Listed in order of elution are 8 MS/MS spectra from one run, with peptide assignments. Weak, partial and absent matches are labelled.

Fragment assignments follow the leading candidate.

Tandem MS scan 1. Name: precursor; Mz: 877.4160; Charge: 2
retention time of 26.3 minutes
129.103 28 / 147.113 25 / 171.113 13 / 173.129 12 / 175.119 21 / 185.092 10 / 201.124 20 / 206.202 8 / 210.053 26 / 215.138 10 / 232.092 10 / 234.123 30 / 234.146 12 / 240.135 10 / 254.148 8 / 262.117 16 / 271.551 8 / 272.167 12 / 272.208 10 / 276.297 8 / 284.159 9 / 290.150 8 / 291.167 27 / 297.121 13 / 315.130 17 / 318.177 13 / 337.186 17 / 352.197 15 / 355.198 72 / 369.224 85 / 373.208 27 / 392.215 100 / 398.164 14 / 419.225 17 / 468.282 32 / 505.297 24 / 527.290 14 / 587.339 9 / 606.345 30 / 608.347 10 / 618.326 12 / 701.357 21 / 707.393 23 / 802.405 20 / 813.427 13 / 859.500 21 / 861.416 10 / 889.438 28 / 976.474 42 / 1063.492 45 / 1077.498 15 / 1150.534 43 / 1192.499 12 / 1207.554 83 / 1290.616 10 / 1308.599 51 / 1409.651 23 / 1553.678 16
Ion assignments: 175.119 -> y1 +R | 272.167 -> y2 +P | 369.224 -> y3 +P | 527.290 -> y5 +SA | 701.357 -> y7 +SS | 802.405 -> y8 +T | 889.438 -> y9 +S | 976.474 -> y10 +S | 1063.492 -> y11 +S | 1150.534 -> y12 +S | 1207.554 -> y13 +G | 1308.599 -> y14 +T | 1409.651 -> y15 +T | 201.124 -> b2 +LS | 352.197 -> y3-NH3 | 240.135 -> b3-H2O | 173.129 -> a2 | 232.092 -> SGS internal
Call: LSGSTTGSSSSTSSSAPPR - near certain

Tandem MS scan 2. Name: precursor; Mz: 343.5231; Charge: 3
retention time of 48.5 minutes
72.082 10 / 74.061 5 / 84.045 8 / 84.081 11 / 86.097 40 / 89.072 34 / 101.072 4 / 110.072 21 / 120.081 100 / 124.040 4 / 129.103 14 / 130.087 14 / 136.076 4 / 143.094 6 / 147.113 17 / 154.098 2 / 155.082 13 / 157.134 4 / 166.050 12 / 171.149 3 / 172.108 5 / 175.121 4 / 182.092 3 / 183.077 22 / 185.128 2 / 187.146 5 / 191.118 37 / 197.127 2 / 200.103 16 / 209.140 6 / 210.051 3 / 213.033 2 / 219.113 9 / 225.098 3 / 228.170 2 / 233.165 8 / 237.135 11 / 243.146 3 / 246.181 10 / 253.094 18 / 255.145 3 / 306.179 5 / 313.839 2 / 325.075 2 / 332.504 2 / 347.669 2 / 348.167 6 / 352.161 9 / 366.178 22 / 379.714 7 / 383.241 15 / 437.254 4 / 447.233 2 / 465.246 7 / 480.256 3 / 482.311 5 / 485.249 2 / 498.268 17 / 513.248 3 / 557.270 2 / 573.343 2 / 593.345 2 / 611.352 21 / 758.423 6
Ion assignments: 175.121 -> y1 +R | 498.268 -> b4 | 611.352 -> b5 +L | 197.127 -> b2-H2O | 480.256 -> b4-H2O | 593.345 -> b5-H2O | 74.061 -> a1 | 187.146 -> a2 | 84.045 -> imm(E-H2O) | 86.097 -> imm(L/I)
Call: TIPWLENR - toss-up

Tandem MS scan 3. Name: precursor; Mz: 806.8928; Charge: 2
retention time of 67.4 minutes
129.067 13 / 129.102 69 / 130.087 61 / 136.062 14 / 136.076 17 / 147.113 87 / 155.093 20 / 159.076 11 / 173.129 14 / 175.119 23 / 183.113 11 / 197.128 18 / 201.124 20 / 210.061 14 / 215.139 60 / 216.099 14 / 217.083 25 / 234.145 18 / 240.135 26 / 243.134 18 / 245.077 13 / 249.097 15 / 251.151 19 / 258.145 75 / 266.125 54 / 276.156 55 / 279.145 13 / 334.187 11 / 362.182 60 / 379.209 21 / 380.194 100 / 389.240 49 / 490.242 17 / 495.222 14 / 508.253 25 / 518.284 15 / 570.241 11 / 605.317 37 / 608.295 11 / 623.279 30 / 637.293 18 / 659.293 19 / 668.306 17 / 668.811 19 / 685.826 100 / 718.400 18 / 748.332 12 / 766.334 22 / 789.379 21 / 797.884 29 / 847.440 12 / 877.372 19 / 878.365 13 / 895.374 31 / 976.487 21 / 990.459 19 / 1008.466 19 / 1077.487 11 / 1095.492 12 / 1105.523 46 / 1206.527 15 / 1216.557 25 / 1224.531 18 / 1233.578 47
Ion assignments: 147.113 -> y1 +K | 276.156 -> y2 +E | 389.240 -> y3 +L | 518.284 -> y4 +E | 605.317 -> y5 +S | 718.400 -> y6 +I | 847.440 -> y7 +E | 976.487 -> y8 +E | 1105.523 -> y9 +E | 1233.578 -> y10 +Q | 685.826 -> y11++ +H | 243.134 -> b2 +EI | 380.194 -> b3 +H | 508.253 -> b4 +Q | 637.293 -> b5 +E | 766.334 -> b6 +E | 895.374 -> b7 +E | 1008.466 -> b8 +I | 1095.492 -> b9 +S | 1224.531 -> b10 +E | 129.102 -> y1-H2O | 130.087 -> y1-NH3 | 258.145 -> y2-H2O | 1216.557 -> y10-NH3 | 608.295 -> y10-H2O++ | 362.182 -> b3-H2O | 490.242 -> b4-H2O | 748.332 -> b6-H2O | 877.372 -> b7-H2O | 878.365 -> b7-NH3 | 990.459 -> b8-H2O | 1077.487 -> b9-H2O | 1206.527 -> b10-H2O | 215.139 -> a2 | 797.884 -> prec-H2O++ | 173.129 -> IS-CO internal | 183.113 -> IS-H2O internal | 201.124 -> IS internal | 217.083 -> SE internal | 251.151 -> IH internal | 266.125 -> HQ internal | 379.209 -> IHQ internal
Call: EIHQEEEISELEK - near certain

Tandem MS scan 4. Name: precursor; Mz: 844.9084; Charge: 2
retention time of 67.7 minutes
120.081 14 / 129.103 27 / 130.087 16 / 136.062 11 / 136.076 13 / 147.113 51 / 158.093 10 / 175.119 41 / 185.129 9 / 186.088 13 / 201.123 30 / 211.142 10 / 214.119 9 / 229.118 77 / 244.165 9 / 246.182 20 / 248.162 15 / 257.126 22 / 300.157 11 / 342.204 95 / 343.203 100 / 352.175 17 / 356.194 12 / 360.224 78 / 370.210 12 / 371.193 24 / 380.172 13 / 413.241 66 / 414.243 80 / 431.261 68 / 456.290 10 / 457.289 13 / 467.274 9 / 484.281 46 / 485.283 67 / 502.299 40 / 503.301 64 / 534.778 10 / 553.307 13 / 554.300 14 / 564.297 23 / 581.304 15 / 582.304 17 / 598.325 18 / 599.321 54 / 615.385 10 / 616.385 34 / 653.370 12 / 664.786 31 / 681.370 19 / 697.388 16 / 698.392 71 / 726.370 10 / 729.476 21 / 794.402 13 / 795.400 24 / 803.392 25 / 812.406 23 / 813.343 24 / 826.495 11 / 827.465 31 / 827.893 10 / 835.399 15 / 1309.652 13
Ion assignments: 147.113 -> y1 +K | 248.162 -> y2 +T | 1309.652 -> y11 | 380.172 -> b5 | 664.786 -> b13++ | 129.103 -> y1-H2O | 130.087 -> y1-NH3 | 352.175 -> a5 | 120.081 -> imm(F) | 136.076 -> imm(Y)
Call: GGGAHGYFEVTHDITK - very likely

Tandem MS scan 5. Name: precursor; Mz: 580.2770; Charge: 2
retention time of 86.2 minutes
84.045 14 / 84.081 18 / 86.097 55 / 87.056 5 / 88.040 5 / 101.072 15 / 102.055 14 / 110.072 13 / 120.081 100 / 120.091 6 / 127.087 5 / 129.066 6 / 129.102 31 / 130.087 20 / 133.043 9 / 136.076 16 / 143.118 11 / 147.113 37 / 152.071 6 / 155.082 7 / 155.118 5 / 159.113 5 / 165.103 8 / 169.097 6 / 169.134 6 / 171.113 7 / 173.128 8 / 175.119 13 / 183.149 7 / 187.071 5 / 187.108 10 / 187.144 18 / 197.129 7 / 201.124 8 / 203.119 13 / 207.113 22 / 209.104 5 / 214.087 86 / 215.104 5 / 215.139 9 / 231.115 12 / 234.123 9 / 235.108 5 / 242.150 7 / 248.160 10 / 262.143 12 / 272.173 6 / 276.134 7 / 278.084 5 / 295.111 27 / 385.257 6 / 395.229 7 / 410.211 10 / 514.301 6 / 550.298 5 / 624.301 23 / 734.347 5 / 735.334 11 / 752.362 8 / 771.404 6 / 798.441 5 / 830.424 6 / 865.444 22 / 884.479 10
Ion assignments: 147.113 -> y1 +K | 248.160 -> y2 +T | 395.229 -> y3 +F | 624.301 -> y6 +GGD | 752.362 -> y7 +Q | 865.444 -> y8 +L | 295.111 -> b2 +FM[Oxidation] | 129.102 -> y1-H2O | 130.087 -> y1-NH3 | 734.347 -> y7-H2O | 735.334 -> y7-NH3 | 231.115 -> b2-CH4SO | 84.045 -> imm(Q-NH3) | 84.081 -> imm(K-NH3) | 86.097 -> imm(L/I) | 88.040 -> imm(D) | 101.072 -> imm(Q) | 120.081 -> imm(F)
Call: FM[Oxidation]LQGGDFTK - near certain

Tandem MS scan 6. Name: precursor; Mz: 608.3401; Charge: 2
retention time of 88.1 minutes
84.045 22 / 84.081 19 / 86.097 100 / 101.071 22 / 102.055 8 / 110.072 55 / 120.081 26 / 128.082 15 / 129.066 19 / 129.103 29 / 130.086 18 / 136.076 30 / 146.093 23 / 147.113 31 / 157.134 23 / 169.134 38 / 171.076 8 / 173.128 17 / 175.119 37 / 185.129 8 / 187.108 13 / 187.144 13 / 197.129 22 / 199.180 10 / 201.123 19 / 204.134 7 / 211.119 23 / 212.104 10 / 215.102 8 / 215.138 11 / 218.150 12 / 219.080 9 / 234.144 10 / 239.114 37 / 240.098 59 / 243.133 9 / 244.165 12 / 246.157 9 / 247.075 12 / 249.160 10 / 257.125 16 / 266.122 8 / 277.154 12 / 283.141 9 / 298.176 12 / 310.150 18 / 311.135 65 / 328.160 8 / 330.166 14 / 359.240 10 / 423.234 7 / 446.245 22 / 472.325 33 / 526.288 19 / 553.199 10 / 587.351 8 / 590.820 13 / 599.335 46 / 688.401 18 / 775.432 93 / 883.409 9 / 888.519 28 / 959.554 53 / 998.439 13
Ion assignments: 175.119 -> y1 +R | 246.157 -> y2 +A | 359.240 -> y3 +L | 472.325 -> y4 +I | 587.351 -> y5 +D | 688.401 -> y6 +T | 775.432 -> y7 +S | 888.519 -> y8 +I | 959.554 -> y9 +A | 257.125 -> b2 +QQ | 328.160 -> b3 +A | 239.114 -> b2-H2O | 240.098 -> b2-NH3 | 310.150 -> b3-H2O | 311.135 -> b3-NH3 | 423.234 -> b4-H2O | 101.071 -> a1 | 599.335 -> prec-H2O++ | 157.134 -> AI-CO internal | 173.128 -> IS-CO internal | 185.129 -> AI internal | 201.123 -> IS internal | 330.166 -> TDI internal | 84.045 -> imm(Q-NH3) | 86.097 -> imm(L/I)
Call: QQAISTDILAR - near certain

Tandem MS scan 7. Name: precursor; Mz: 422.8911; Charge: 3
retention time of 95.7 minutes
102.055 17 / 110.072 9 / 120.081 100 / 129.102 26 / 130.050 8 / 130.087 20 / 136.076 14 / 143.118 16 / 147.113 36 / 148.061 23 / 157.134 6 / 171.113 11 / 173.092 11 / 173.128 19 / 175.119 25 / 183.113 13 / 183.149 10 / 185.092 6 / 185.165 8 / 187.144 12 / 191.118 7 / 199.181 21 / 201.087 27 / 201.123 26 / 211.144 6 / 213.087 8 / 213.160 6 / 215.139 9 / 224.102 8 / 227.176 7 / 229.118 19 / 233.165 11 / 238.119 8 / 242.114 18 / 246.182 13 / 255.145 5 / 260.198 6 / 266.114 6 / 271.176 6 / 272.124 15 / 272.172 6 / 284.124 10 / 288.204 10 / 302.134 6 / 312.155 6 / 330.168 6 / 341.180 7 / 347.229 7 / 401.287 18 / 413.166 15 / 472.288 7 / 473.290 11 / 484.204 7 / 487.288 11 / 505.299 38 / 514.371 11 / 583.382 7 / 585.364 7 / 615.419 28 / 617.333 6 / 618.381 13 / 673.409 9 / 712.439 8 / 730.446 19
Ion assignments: 147.113 -> y1 +K | 246.182 -> y2 +V | 347.229 -> y3 +T | 505.299 -> y5 +GT | 618.381 -> y6 +L | 302.134 -> b3 +ETA | 129.102 -> y1-H2O | 130.087 -> y1-NH3 | 487.288 -> y5-H2O | 213.087 -> b2-H2O | 284.124 -> b3-H2O | 413.166 -> b4-H2O | 484.204 -> b5-H2O | 102.055 -> a1 | 272.124 -> AEA internal | 120.081 -> imm(F)
Call: ETAEAFLGTTVK - near certain

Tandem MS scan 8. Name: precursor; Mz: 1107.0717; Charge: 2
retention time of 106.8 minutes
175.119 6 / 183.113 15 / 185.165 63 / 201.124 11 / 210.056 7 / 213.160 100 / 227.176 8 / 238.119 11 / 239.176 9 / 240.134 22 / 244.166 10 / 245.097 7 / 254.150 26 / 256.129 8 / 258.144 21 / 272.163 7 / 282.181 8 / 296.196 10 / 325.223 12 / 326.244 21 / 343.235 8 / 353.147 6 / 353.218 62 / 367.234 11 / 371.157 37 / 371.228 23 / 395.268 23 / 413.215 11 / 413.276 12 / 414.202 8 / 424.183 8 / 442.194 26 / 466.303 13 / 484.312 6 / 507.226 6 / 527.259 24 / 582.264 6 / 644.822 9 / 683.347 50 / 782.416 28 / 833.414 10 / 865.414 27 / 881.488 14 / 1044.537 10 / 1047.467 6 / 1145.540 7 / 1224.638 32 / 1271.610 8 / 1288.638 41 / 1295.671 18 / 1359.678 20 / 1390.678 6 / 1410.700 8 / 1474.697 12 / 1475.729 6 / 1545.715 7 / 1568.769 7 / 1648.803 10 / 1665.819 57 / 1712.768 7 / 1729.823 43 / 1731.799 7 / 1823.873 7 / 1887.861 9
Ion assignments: 413.215 -> y3 +HEK | 527.259 -> y4 +N | 683.347 -> y6 +GV | 782.416 -> y7 +V | 881.488 -> y8 +V | 1288.638 -> y11 +PM[Oxidation]Y | 644.822 -> y11++ | 1359.678 -> y12 +A | 1474.697 -> y13 +D | 1729.823 -> y16 +PSA | 865.414 -> y16++ | 213.160 -> b2 +VI | 326.244 -> b3 +I | 413.276 -> b4 +S | 484.312 -> b5 +A | 258.144 -> y2-H2O | 1224.638 -> y11-CH4SO | 1271.610 -> y11-NH3 | 1295.671 -> y12-CH4SO | 1410.700 -> y13-CH4SO | 1568.769 -> y15-CH4SO | 1665.819 -> y16-CH4SO | 833.414 -> y16-CH4SO++ | 395.268 -> b4-H2O | 466.303 -> b5-H2O | 185.165 -> a2 | 183.113 -> IS-H2O internal | 201.124 -> IS internal | 227.176 -> II internal | 238.119 -> SAP-H2O internal | 245.097 -> PM[Oxidation] internal | 254.150 -> ISA-H2O internal | 256.129 -> SAP internal | 272.163 -> ISA internal | 371.157 -> PSAD internal | 442.194 -> PSADA internal | 507.226 -> PM[Oxidation]YV internal
Call: VIISAPSADAPM[Oxidation]YVVGVNHEK - near certain

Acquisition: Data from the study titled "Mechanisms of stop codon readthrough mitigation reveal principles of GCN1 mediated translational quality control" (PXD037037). Organisms in this study: Caenorhabditis elegans and Homo sapiens. Enzyme: trypsin. Fragmentation by HCD; spectra measured on Q Exactive HF.